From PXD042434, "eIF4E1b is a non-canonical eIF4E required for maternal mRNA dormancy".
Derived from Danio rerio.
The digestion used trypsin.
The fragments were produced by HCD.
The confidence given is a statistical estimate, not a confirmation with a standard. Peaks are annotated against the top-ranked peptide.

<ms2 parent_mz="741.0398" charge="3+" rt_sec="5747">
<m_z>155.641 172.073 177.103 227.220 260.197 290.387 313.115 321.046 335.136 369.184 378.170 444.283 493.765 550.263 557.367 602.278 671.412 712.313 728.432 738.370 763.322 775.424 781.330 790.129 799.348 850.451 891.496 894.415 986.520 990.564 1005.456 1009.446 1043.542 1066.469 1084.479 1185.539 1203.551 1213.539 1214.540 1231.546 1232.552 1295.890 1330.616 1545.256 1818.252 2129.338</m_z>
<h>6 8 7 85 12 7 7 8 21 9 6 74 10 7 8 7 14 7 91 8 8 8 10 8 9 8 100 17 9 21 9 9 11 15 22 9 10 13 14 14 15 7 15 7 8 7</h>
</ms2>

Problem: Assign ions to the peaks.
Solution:
260.197,y2 +LK
444.283,y4 +PS
557.367,y5 +L
671.412,y6 +N
728.432,y7 +G
891.496,y8 +Y
990.564,y9 +V
712.313,b6
799.348,b7 +S
1084.479,b10 +IN(deam)G
1231.546,b11 +F
1330.616,b12 +V
313.115,b3-H2O
781.330,b7-H2O
894.415,b8-H2O
1009.446,b9-H2O
1066.469,b10-H2O
1213.539,b11-H2O
1203.551,a11
172.073,GN internal
335.136,YGN internal
1214.540,b11-H2O isotope
1232.552,b11 isotope

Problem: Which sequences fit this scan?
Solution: ESNLMHSIN(deam)GFVYGNLPSLK
How sure: 98%

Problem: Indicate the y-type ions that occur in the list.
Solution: y2, y4, y5, y6, y7, y8 and y9.

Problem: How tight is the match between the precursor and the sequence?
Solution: +4.1 ppm, based on a calculated m/z of 741.0368.